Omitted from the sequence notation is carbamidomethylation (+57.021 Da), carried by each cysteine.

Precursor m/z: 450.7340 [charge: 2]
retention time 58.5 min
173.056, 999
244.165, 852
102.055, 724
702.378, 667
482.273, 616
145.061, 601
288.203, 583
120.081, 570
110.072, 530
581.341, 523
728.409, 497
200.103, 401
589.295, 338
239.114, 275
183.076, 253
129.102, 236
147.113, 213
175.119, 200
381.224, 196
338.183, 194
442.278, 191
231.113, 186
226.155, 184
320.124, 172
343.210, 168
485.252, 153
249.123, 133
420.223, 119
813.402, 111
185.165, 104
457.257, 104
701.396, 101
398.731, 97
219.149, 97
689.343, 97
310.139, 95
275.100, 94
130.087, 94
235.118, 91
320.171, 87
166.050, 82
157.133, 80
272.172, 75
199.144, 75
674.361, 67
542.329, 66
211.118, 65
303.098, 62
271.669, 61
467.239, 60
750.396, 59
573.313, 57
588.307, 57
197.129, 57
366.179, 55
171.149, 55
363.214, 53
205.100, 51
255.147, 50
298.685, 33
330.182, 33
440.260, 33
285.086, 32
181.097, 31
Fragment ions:
- Imm-E, 102.055
- Imm-H, 110.072
- Imm-F, 120.081
- y1-H2O, 129.102
- y1-NH3, 130.087
- a1, 145.061
- y1, 147.113
- b1, 173.056
- int TH-CO, 211.118
- y2-H2O, 226.155
- int HP, 235.118
- int TH, 239.114
- y2, 244.165
- b2, 320.124
- int VTH-H2O, 320.171
- int VTH, 338.183
- y3-H2O, 363.214
- y3, 381.224
- y4, 482.273
- int FVTH, 485.252
- y5, 581.341
- y6, 728.409
Proposed peptide: [+43.0058]-EFVTHPK
Certainty: firm, 99%
Alternatives: none close
Calculated monoisotopic mass: 899.4501 Da
Precursor mass error: +3.7 ppm
Cleavages seen: 6 of 6
Protein: Cytosol aminopeptidase (LAP3, P28838)
Location: 470-476
Protein's organism: Homo sapiens
Precursor neutral mass: 899.453 Da

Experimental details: The sample was obtained from Homo sapiens. Experimental condition: material: cell line; strain: KURAMOCHI. For digestion, trypsin was used. MS/MS fragmentation: HCD.